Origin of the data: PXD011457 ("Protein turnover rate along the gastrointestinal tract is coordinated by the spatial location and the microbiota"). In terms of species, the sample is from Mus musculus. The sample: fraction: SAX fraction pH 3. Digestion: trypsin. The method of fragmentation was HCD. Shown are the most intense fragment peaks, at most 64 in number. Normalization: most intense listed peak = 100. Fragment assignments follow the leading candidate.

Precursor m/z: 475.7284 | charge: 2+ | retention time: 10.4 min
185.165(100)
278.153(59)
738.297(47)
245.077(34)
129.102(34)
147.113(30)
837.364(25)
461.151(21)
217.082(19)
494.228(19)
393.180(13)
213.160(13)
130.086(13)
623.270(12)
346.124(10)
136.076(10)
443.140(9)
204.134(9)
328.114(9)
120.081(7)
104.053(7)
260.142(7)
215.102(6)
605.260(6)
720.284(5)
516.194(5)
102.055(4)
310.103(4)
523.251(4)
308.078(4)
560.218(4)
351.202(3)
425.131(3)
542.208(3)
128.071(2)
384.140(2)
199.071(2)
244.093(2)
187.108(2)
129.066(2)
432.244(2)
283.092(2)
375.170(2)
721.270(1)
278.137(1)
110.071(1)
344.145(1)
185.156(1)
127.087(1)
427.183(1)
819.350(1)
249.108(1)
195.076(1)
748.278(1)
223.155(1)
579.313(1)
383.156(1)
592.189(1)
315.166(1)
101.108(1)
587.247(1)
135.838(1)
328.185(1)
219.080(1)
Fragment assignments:
a2 185.165
y2 278.153
y6 738.297
internal-DE 245.077
y1-H2O 129.102
y1 147.113
y7 837.364
internal-DETD 461.151
internal-TD 217.082
y4 494.228
y3 393.180
b2 213.160
y1-NH3 130.086
y5 623.270
internal-DET 346.124
internal-DET-H2O 328.114
imm(M) 104.053
y2-H2O 260.142
internal-VD 215.102
y5-H2O 605.260
y6-H2O 720.284
imm(E) 102.055
internal-TD-H2O 199.071
internal-VD-CO 187.108
y3-H2O 375.170
y6-NH3 721.270
internal-VDE 344.145
y7-H2O 819.350
imm(K) 101.108
b3 328.185
Top candidate: IVDETDMK 99%
PTMs: none
Chemical formula: C39H67N9O16S
Precursor error: -0.4 ppm
Protein: Phospholipase D1 (Pld1, Q9Z280)
Observed mass: 949.442 Da